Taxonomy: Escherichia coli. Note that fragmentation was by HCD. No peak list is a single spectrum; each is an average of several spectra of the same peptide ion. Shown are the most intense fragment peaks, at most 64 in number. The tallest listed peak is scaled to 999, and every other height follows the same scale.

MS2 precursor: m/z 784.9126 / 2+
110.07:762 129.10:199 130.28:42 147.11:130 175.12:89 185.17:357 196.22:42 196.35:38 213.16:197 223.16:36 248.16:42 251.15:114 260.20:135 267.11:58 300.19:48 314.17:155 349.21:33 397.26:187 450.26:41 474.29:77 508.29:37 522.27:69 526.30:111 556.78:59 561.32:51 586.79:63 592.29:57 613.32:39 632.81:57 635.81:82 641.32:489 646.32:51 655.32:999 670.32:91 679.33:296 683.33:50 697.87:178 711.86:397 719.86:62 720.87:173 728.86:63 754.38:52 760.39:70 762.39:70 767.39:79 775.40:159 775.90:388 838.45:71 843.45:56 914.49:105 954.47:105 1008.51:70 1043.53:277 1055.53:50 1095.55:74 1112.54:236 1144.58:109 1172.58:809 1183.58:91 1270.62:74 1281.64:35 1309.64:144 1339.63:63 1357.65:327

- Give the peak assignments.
    1172.58 b11
  110.07 imm H
  711.86 b13²⁺
  775.90 precursor-H2O²⁺
  1043.53 b10
  129.10 y1-H2O
  397.26 y3
  1309.64 b12
  260.20 y2
  147.11 y1
  251.15 int. HL
  526.30 y4
  1144.58 a11
  914.49 b9
  474.29 b4
  1095.55 y10
  1008.51 y9
  522.27 b10²⁺
  586.79 b11²⁺
  719.86 y13-NH3²⁺
  267.11 int. EH
  843.45 b8
  646.32 b12-H2O²⁺
  561.32 b5
  508.29 y4-H2O
  223.16 int. HL-CO
  1281.64 a12

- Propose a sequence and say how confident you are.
  LGFRSPNAAEEHLK
Assignment confidence: secure

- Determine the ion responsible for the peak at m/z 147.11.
  The peak at m/z 147.11 is the ion y1, which here means the last residue (K), charge 1+.

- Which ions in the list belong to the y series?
  y1, y2, y3, y4, y9 and y10.